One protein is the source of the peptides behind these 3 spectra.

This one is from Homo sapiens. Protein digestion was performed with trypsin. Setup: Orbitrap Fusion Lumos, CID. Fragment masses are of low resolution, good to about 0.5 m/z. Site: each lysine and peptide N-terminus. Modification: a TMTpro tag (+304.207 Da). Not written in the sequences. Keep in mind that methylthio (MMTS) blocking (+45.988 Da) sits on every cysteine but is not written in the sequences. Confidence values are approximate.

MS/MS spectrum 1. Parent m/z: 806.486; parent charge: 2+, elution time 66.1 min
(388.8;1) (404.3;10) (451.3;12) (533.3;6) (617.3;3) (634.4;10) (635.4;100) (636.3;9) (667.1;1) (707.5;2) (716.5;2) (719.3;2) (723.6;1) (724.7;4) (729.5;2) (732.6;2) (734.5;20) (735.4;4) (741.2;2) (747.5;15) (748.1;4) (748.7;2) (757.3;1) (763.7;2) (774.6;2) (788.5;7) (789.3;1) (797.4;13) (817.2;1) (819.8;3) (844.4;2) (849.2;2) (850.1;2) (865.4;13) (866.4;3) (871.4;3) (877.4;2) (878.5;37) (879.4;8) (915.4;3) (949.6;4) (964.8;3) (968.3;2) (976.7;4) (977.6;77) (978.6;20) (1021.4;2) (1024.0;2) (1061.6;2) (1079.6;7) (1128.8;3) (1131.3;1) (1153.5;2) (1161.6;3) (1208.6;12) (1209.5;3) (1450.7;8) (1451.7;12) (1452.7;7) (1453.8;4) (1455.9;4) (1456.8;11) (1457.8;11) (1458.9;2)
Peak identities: 451.3 [y1 +K], 635.4 [y3 +PS], 734.5 [y4 +V], 865.4 [y5 +M], 978.6 [y6 +L], 1079.6 [y7 +T], 1208.6 [y8 +E], 404.3 [b1 +V], 533.3 [b2 +E], 634.4 [b3 +T], 747.5 [b4 +L], 878.5 [b5 +M], 977.6 [b6 +V], 1161.6 [b8 +PS], 716.5 [y4-H2O], 1061.6 [y7-H2O], 729.5 [b4-H2O], 949.6 [a6], 797.4 [prec-H2O++], 636.3 [y3 iso1], 735.4 [y4 iso1], 866.4 [y5 iso1], 879.4 [b5 iso1], 1209.5 [y8 iso1]
Proposed peptide: VETLMVPSK
Estimated probability: 99%

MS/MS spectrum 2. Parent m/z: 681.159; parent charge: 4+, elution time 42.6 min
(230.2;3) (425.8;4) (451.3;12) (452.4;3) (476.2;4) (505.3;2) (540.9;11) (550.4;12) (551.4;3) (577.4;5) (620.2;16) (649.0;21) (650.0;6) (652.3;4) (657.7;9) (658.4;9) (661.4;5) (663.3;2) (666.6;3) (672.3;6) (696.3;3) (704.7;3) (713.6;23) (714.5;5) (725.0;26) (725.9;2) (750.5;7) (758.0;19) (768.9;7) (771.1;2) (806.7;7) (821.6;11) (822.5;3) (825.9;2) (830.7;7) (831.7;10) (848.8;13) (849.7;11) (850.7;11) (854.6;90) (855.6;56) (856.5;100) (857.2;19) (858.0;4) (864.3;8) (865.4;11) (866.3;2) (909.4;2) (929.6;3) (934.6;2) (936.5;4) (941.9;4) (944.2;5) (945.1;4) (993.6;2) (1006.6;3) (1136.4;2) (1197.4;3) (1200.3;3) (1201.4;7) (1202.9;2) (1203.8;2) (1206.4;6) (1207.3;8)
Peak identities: 451.3 [y1 +K], 550.4 [y2 +V], 750.5 [y4 +AE], 993.6 [y6 +EN], 713.6 [y7++ +K], 771.1 [y8++ +D], 821.6 [y9++ +T], 936.5 [y11++ +TE], 425.8 [b2++ +LK], 540.9 [b4++ +TE], 649.0 [b6++ +TD], 865.4 [b7++ +K], 929.6 [b8++ +E], 620.2 [b8+++], 658.4 [b9+++ +N], 725.0 [b11+++ +AE], 758.0 [b12+++ +V], 661.4 [y3-H2O], 934.6 [b3-NH3], 856.5 [b7-H2O++ or b7-NH3++], 452.4 [y1 iso1], 551.4 [y2 iso1]
Proposed peptide: LKTETDKENAEVK
Estimated probability: 99%

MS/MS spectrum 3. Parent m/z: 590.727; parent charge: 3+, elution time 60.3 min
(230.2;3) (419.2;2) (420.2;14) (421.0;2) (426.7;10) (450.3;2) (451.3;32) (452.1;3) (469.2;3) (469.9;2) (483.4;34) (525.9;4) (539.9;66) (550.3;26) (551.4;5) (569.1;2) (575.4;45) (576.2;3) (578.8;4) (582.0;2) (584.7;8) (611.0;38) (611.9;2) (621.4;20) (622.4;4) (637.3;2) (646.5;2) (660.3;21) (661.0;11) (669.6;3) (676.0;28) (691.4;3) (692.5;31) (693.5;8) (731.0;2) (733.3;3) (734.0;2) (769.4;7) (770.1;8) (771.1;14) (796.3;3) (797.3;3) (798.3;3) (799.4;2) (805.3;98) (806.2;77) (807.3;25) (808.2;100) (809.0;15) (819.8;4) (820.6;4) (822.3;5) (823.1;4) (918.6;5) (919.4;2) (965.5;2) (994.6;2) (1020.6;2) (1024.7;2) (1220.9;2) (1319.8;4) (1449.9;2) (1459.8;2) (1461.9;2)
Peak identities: 451.3 [y1 +K], 550.3 [y2 +V], 621.4 [y3 +A], 692.5 [y4 +A], 918.6 [y6 +LL], 676.0 [y7++ +K], 420.2 [b1 +D], 426.7 [b2++ +K], 965.5 [b3 +L], 483.4 [b3++], 539.9 [b4++ +L], 575.4 [b5++ +A], 1220.9 [b6 +A], 611.0 [b6++], 1319.8 [b7 +V], 660.3 [b7++], 584.7 [prec-H2O+++], 452.1 [y1 iso1], 551.4 [y2 iso1], 622.4 [y3 iso1], 693.5 [y4 iso1], 919.4 [y6 iso1]
Proposed peptide: DKLLAAVK
Estimated probability: 99%

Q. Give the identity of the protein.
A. Kinectin (KTN1, Q86UP2).

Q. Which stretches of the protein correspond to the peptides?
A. VETLMVPSK (181-189), LKTETDKENAEVK (271-283), DKLLAAVK (338-345).

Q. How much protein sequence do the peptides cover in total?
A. Covered residues: 30/1357 (2%).